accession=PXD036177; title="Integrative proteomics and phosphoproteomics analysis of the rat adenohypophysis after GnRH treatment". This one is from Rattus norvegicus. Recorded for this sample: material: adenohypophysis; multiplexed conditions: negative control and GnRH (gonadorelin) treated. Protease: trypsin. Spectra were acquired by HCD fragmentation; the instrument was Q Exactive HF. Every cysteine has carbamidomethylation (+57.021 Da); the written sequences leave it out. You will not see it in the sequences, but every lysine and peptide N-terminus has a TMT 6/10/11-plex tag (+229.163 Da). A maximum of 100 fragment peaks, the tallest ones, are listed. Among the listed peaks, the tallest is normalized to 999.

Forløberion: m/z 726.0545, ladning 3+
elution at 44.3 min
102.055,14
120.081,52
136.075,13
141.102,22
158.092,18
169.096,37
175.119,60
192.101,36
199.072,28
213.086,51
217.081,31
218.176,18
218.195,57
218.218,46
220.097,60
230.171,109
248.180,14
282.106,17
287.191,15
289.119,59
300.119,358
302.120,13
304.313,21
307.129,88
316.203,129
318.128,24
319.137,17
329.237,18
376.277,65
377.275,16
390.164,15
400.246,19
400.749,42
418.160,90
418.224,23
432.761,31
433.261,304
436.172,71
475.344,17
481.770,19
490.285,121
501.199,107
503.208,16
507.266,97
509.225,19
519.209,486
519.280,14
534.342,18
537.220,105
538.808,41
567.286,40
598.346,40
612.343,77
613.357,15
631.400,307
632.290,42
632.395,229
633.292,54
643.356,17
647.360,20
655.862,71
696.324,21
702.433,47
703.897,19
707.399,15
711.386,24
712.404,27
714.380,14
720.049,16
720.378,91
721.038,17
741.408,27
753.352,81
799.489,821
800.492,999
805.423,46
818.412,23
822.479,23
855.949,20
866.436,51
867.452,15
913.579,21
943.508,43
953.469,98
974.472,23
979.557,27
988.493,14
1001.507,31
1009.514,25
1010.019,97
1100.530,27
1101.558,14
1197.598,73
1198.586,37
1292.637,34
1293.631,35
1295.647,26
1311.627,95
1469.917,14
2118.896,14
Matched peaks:
| m/z | ion |
|---|---|
| 175.119 | y1 +R |
| 567.286 | y5 |
| 696.324 | y6 +E |
| 753.352 | y7 +G |
| 866.436 | y8 +L |
| 953.469 | y9 +S |
| 1100.530 | y10 +F |
| 1197.598 | y11 +P |
| 1311.627 | y12 +N |
| 433.261 | b3²⁺ +YKD |
| 979.557 | b4 +N |
| 490.285 | b4²⁺ |
| 538.808 | b5²⁺ +P |
| 612.343 | b6²⁺ +F |
| 655.862 | b7²⁺ +S |
| 712.404 | b8²⁺ +L |
| 805.423 | b10²⁺ +GE |
| 855.949 | b11²⁺ +T |
| 1001.507 | b14²⁺ +FGS |
| 158.092 | y1-NH3 |
| 1293.631 | y12-H2O |
| 481.770 | b4-NH3²⁺ |
| 647.360 | b7-NH3²⁺ |
| 703.897 | b8-NH3²⁺ |
| 720.049 | prec-H2O³⁺ |
| 720.378 | prec-NH3³⁺ |
| 102.055 | Imm-E |
| 120.081 | Imm-F |
| 136.075 | Imm-Y |
| 230.171 | whole tag |
Potential peptides:
1. YKDNPFSLGETFGSR, firm
Cleavages seen: 10 of 14; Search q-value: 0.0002; Observed mass: 2175.142 Da; Order taken from the database: Y1-D3, F12-S14